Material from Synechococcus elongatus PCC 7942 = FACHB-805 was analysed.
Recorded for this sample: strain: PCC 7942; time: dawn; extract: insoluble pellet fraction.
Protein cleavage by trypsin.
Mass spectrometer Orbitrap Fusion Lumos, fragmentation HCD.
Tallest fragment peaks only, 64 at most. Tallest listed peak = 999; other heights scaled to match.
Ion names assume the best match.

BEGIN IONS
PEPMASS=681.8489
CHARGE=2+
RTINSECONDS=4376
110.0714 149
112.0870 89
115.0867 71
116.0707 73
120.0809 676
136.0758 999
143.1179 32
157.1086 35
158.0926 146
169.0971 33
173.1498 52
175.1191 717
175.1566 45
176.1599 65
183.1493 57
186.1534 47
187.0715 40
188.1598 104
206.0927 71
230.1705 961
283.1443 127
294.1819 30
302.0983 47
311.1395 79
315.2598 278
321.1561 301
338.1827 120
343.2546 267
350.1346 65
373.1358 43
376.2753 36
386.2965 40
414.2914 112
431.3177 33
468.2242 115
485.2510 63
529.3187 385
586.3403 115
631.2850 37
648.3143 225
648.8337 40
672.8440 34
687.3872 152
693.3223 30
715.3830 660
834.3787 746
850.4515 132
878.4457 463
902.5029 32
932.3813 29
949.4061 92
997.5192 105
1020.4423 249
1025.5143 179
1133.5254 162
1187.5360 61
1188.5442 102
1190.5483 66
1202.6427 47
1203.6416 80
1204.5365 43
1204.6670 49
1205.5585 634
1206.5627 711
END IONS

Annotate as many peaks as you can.
| m/z | ion |
|---|---|
| 175.12 | y1 +R |
| 338.18 | y2 +Y |
| 485.25 | y3 +F |
| 648.31 | y4 +Y |
| 834.38 | y6 +GE |
| 949.41 | y7 +D |
| 1020.44 | y8 +A |
| 343.25 | b1 +[TMT6plex]-L |
| 414.29 | b2 +A |
| 529.32 | b3 +D |
| 586.34 | b4 +G |
| 715.38 | b5 +E |
| 878.45 | b6 +Y |
| 1025.51 | b7 +F |
| 157.11 | y1-H2O |
| 158.09 | y1-NH3 |
| 321.16 | y2-NH3 |
| 468.22 | y3-NH3 |
| 631.29 | y4-NH3 |
| 932.38 | y7-NH3 |
| 315.26 | a1 |
| 386.30 | a2 |
| 687.39 | a5 |
| 850.45 | a6 |
| 997.52 | a7 |
| 672.84 | precursor-H2O 2+ |
| 187.07 | internal-AD |
| 283.14 | internal-YF-CO |
| 302.10 | internal-DGE |
| 311.14 | internal-YF |
| 350.13 | internal-GEY |
| 373.14 | internal-ADGE |
| 112.09 | imm(R-NH3) |
| 120.08 | imm(F) |
| 136.08 | imm(Y) |
| 230.17 | intact tag |

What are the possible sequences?
[TMT6plex]-LADGEYFYR, probability 0.99

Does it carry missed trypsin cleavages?
None were missed.